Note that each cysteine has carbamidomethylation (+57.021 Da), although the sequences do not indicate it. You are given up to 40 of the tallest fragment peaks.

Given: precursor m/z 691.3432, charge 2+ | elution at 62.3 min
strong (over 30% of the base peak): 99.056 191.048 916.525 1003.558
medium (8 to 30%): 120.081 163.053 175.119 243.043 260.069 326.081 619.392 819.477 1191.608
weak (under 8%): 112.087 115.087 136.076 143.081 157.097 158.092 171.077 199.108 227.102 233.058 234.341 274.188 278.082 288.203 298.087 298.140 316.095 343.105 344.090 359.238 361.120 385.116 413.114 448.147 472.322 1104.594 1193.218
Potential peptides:
#1 (carb)-M(ox)STSPEAFLALR | 0.99
Share of listed intensity explained: 69%
Bond coverage: 10 of 11
Protein match: DNA-dependent protein kinase catalytic subunit (PRKDC, P78527)
Protein positions: 3890-3901
Precursor neutral mass: 1380.672 Da
Ion assignments: 175.119 y1; 288.203 y2; 359.238 y3; 472.322 y4; 619.392 y5; 819.477 y7; 916.525 y8; 1003.558 y9; 1104.594 y10; 191.048 b1; 278.082 b2; 158.092 y1-NH3; 260.069 b2-H2O; 361.120 b3-H2O; 448.147 b4-H2O; 163.053 a1; 199.108 int. PE-CO; 227.102 int. PE; 298.140 int. PEA; 112.087 imm(R-NH3); 120.081 imm(F)

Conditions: Source species: Homo sapiens. Recorded for this sample: material: lung tissue; clinical group: lung squamous cell carcinoma tumor; method: label-free LC-MS/MS, Q Exactive, basic reversed-phase fractionation; fraction: bRPLC fraction 03. Cleavage enzyme: trypsin. Frag. method: HCD.